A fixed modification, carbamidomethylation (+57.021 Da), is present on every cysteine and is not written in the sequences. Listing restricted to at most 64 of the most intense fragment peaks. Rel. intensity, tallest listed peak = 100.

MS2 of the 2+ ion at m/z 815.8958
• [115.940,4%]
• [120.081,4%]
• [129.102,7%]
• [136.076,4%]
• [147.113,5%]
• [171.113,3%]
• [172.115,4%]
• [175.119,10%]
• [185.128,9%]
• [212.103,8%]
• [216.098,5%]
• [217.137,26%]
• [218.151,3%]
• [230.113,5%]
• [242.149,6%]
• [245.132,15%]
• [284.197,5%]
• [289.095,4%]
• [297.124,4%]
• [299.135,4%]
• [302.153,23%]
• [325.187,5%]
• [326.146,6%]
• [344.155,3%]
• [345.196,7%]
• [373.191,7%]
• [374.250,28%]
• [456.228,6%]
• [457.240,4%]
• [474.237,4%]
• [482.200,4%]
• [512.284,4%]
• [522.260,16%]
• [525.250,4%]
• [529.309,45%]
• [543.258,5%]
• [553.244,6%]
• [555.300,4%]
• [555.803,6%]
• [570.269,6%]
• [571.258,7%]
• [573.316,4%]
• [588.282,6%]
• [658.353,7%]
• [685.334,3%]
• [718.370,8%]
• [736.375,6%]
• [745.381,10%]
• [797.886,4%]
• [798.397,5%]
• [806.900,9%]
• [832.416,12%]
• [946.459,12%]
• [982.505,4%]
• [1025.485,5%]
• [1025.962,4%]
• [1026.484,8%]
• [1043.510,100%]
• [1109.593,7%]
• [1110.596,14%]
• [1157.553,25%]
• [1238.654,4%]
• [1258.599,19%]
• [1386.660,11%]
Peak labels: y1 +R = 175.119, y5 = 529.309, y6 +E = 658.353, y7 +S = 745.381, y8 +S = 832.416, y9 +N = 946.459, y10 +P = 1043.510, y10 2+ = 522.260, y11 +N = 1157.553, y12 +T = 1258.599, y14 +GA = 1386.660, b2 +ML = 245.132, b3 +G = 302.153, b4 +A = 373.191, b5 +T = 474.237, b6 +N = 588.282, b7 +P = 685.334, y5-NH3 = 512.284, y10-NH3 = 1026.484, b5-H2O = 456.228, b6-H2O = 570.269, b6-NH3 = 571.258, a2 = 217.137, a4 = 345.196, LG internal = 171.113, NP internal = 212.103, TN internal = 216.098, GAT internal = 230.113, LGA internal = 242.149, PNS internal = 299.135, NPN internal = 326.146, GATN internal = 344.155
Best match: MLGATNPNSSEPGSLR
Confidence in the match: 0.99
Alternative assignments: -
PTMs: none
Elemental formula: C66H111N21O25S
Calculated monoisotopic mass: 1629.7781 Da
Precursor mass error: -0.6 ppm
Explained intensity: 69%
Backbone bonds with an ion: 11 of 15
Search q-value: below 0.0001
Protein: nucleoside-diphosphate kinase (Esi_0101_0041, D7FGR6)
Location: 173-188
Organism: Ectocarpus siliculosus
Precursor neutral mass: 1629.777 Da

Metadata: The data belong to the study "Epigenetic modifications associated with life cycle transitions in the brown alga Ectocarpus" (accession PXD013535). The sample originates from Ectocarpus siliculosus. Experimental condition: strain: Ec32; material: histones from isolated nuclei; extract: acid-extracted histones, SDS-PAGE gel band, protease digest. Digestion was done with trypsin. The measurements used Q Exactive HF-X as the mass spectrometer and HCD for fragmentation.